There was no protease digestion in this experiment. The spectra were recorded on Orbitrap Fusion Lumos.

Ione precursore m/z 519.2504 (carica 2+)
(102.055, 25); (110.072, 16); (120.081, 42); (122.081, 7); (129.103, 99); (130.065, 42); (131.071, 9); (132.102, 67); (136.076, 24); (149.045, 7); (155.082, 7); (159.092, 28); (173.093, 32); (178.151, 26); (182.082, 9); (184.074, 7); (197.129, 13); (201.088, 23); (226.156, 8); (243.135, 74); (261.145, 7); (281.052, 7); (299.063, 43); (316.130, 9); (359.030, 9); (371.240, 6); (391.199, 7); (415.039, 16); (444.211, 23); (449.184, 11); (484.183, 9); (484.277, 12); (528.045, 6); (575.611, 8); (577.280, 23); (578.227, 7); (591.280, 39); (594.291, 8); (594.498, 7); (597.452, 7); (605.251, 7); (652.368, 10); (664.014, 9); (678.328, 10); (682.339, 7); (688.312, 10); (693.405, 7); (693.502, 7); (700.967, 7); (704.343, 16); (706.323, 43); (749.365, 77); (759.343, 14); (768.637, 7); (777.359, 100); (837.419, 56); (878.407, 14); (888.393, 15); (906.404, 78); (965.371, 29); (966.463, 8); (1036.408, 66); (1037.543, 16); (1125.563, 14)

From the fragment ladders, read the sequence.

Converting the precursor at m/z 519.2504 (2+) to neutral mass gives 1036.486 Da.

y series, reading in from the C-terminus, initial value water plus a proton (19.018):
y1 132.102: +113.084 = L/I
y2 261.145: +129.043 = E
y4 594.291: +333.146 = a gap that could be F + W
y6 837.419: +243.128 = a gap that could be D + K, or R + S
y7 966.463: +129.044 = E
Last y ion to MH+: 71.03 = A

Reading the b ions from the N-terminus, with a proton (1.007) as the start:
b2 201.088: +200.081 = a gap that could be A + E, or C + P
b4 444.211: +243.123 = a gap that could be D + K, or R + S
b5 591.280: +147.069 = F
b6 777.359: +186.079 = W
b7 906.404: +129.045 = E
What remains between the final b ion and the whole peptide (MH+, less water)? 113.08 = L/I

Result: AE{243.123}FWEL, incomplete where a mass is shown. L is written for L/I.

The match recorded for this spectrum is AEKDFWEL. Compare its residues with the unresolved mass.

Gap 243.123 -> KD (243.122)
The peptide's calculated mass is 1036.487 Da.

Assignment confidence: 99%
Peak assignments: 132.102 y1, 261.145 y2, 594.291 y4, 837.419 y6, 966.463 y7, 201.088 b2, 444.211 b4, 591.280 b5, 777.359 b6, 906.404 b7, 243.135 y2-H2O, 759.343 b6-H2O, 888.393 b7-H2O, 173.093 a2, 749.365 a6, 878.407 a7, 316.130 internal-WE, 391.199 internal-KDF, 449.184 internal-DFW, 577.280 internal-KDFW, 578.227 internal-DFWE, 102.055 imm(E), 120.081 imm(F), 159.092 imm(W)